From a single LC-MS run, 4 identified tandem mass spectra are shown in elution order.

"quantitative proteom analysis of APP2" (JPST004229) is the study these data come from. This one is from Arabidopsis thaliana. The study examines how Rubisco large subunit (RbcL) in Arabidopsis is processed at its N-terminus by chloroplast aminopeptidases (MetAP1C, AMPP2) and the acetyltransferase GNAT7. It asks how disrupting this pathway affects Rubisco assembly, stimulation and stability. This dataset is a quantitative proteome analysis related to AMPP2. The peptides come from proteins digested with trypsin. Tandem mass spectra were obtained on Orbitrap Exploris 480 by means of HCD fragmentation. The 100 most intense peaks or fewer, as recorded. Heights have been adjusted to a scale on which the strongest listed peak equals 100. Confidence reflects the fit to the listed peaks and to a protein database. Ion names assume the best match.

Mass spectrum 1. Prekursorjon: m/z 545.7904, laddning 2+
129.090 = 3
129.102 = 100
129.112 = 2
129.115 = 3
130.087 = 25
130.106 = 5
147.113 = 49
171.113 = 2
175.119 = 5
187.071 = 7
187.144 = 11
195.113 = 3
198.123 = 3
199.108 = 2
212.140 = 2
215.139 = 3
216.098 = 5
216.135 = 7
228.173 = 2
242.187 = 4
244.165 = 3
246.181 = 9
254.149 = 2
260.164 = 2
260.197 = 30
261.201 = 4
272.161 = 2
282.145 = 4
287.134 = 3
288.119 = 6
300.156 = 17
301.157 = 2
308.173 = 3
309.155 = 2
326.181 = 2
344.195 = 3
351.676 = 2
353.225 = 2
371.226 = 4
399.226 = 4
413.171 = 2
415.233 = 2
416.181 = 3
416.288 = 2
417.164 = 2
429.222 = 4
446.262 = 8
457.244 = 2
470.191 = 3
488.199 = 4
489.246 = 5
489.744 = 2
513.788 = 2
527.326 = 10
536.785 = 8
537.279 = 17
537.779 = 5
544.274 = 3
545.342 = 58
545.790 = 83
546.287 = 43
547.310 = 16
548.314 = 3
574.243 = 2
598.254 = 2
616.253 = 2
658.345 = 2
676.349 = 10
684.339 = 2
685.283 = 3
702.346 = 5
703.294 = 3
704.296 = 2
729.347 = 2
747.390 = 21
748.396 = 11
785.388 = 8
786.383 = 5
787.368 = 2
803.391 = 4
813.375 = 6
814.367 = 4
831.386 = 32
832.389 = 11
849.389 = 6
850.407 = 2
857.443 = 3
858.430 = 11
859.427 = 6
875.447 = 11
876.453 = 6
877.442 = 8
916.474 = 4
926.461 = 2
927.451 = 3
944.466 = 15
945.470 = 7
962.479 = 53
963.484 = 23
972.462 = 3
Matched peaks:
147.113  y1
260.197  y2
446.262  y4
676.349  y6
747.390  y7
875.447  y8
962.479  y9
216.135  b2
344.195  b3
415.233  b4
702.346  b7
351.676  b7++
831.386  b8
944.466  b9
129.102  y1-H2O
130.087  y1-NH3
242.187  y2-H2O
371.226  y3-H2O
658.345  y6-H2O
857.443  y8-H2O
858.430  y8-NH3
429.222  y8-H2O++
198.123  b2-H2O
199.108  b2-NH3
326.181  b3-H2O
684.339  b7-H2O
813.375  b8-H2O
814.367  b8-NH3
926.461  b9-H2O
927.451  b9-NH3
803.391  a8
916.474  a9
536.785  parent-H2O++
537.279  parent-NH3++
545.790  parent++
187.071  internal GE
216.098  internal SQ
282.145  internal GEI-H2O
287.134  internal SQA
288.119  internal ETG
300.156  internal GEI
416.181  internal SQAE
417.164  internal ETGE
261.201  y2 M+1
301.157  internal GEI M+1
537.779  parent-NH3++ M+1
546.287  parent++ M+1
748.396  y7 M+1
832.389  b8 M+1
859.427  y8-NH3 M+1
876.453  y8 M+1
945.470  b9 M+1
963.484  y9 M+1
Best candidate: KSQAETGEIK (very high, 99%)
Modifications: none | Formula: C45H79N13O18 | Backbone bonds with an ion: 8 of 9 | Residues the ladder does not order: E5-T6

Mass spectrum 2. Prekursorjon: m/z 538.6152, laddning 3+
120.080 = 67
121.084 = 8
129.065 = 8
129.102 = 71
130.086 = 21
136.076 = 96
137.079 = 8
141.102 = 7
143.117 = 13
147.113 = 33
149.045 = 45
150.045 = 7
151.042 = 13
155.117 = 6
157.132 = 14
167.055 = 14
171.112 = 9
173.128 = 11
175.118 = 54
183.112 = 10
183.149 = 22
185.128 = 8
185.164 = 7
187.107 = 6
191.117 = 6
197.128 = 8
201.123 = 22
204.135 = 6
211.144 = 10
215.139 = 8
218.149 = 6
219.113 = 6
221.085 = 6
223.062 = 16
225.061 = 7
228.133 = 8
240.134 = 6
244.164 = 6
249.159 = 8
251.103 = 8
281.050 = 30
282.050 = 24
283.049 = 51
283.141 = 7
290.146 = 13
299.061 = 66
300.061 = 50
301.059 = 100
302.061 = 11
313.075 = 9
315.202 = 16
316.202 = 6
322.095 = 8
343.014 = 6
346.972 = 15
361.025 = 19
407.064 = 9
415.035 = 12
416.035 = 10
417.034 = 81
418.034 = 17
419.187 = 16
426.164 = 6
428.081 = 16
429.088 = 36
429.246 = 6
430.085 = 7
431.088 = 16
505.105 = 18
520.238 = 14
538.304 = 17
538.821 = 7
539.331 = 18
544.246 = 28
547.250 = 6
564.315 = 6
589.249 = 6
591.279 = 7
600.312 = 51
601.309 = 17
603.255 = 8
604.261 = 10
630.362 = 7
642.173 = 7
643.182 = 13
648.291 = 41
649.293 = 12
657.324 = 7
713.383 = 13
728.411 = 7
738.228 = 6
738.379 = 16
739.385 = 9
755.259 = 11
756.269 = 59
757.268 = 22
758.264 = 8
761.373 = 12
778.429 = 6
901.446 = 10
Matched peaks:
147.113  y1
218.149  y2
315.202  y3
429.246  y4
600.312  y6
738.379  b6
901.446  b7
129.102  y1-H2O
130.086  y1-NH3
201.123  y2-NH3
283.141  internal NPA
426.164  internal FYD
120.080  imm F
136.076  imm Y
121.084  imm F M+1
137.079  imm Y M+1
739.385  b6 M+1
Best candidate: KLAFYDYIGNNPAK (very high, 98%)
Modifications: none | Formula: C76H112N18O21 | Backbone bonds with an ion: 7 of 13 | Residues the ladder does not order: K1-D6, G9-N10

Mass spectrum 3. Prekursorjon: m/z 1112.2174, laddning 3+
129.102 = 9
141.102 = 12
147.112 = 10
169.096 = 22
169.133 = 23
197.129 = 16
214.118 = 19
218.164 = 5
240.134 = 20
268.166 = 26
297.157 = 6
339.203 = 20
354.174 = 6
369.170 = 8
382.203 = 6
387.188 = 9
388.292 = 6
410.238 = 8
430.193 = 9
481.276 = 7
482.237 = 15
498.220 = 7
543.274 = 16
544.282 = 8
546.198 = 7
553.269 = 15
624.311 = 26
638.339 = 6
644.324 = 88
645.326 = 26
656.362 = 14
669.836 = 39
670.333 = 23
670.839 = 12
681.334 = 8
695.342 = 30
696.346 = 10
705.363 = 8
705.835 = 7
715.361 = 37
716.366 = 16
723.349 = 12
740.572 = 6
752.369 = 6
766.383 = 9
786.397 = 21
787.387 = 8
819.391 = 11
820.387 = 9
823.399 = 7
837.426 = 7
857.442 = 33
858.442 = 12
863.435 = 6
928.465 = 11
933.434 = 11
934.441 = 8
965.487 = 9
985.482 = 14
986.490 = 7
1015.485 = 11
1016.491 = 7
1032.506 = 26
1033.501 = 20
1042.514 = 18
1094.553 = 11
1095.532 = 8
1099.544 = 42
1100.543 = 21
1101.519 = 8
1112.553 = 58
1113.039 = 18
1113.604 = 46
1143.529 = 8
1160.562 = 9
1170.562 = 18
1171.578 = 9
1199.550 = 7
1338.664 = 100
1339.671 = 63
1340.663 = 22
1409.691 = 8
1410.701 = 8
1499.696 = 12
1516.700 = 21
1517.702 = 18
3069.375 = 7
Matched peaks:
147.112  y1
644.324  y6
715.361  y7
786.397  y8
857.442  y9
928.465  y10
1042.514  y12
1099.544  y13
1170.562  y14
1338.664  y16
669.836  y16++
1409.691  y17
214.118  b2
430.193  b4
543.274  b5
656.362  b6
819.391  b7
933.434  b8
1032.506  b9
1160.562  b11
1516.700  b17
129.102  y1-H2O
387.188  y3-H2O
965.487  y24-NH3++
297.157  b3-H2O
1015.485  b9-NH3
1143.529  b11-NH3
141.102  internal AP-CO
169.096  internal AP
169.133  internal PV-CO
197.129  internal PV
240.134  internal AAP
268.166  internal APV
339.203  internal APVA
354.174  internal PAAGG
410.238  internal PVAAA
481.276  internal PVAAAA
498.220  internal PAAEE
544.282  b5 M+1
645.326  y6 M+1
670.333  y16++ M+1
670.839  y16++ M+2
716.366  y7 M+1
820.387  b7 M+1
858.442  y9 M+1
934.441  b8 M+1
1016.491  b9-NH3 M+1
1033.501  b9 M+1
1100.543  y13 M+1
1339.671  y16 M+1
1340.663  y16 M+2
1410.701  y17 M+1
1517.702  b17 M+1
Best candidate: NVTDLIM[Dioxidation]NVGAGGGGGAPVAAAAPAAGGGAAAAPAAEEK (high, 90%)
Modifications: dioxidation on M7 | Formula: C139H228N42O51S | Backbone bonds with an ion: 20 of 38 | Residues the ladder does not order: N1-V2, T3-D4, G10-A11, G12-A17, P18-A22, P24-A25, P34-E38

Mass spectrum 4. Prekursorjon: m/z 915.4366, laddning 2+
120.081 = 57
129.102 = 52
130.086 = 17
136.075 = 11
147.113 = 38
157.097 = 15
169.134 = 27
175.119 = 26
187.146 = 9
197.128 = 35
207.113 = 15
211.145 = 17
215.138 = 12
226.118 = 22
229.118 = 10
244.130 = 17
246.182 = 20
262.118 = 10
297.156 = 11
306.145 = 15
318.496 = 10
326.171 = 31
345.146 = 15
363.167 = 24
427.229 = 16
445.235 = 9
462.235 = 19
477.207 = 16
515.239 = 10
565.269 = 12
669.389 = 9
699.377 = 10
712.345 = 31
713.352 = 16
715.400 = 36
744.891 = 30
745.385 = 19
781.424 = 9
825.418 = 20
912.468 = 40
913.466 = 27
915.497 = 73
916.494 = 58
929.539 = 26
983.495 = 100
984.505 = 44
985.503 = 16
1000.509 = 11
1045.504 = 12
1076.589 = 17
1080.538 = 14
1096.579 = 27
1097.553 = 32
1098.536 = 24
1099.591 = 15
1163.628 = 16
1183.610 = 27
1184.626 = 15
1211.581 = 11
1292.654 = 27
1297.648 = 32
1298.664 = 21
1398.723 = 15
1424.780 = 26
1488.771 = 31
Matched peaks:
175.119  y1
565.269  y4
712.345  y5
825.418  y6
912.468  y7
983.495  y8
1096.579  y9
1183.610  y10
1297.648  y11
1398.723  y12
345.146  b4
477.207  y3-NH3
120.081  imm F
713.352  y5 M+1
913.466  y7 M+1
984.505  y8 M+1
985.503  y8 M+2
Best candidate: GGETSTNSIASIFAW[Dioxidation]TR (high, 85%)
Modifications: dioxidation on W15 | Formula: C78H120N22O29 | Backbone bonds with an ion: 11 of 16 | Residues the ladder does not order: G1-T4, A14-T16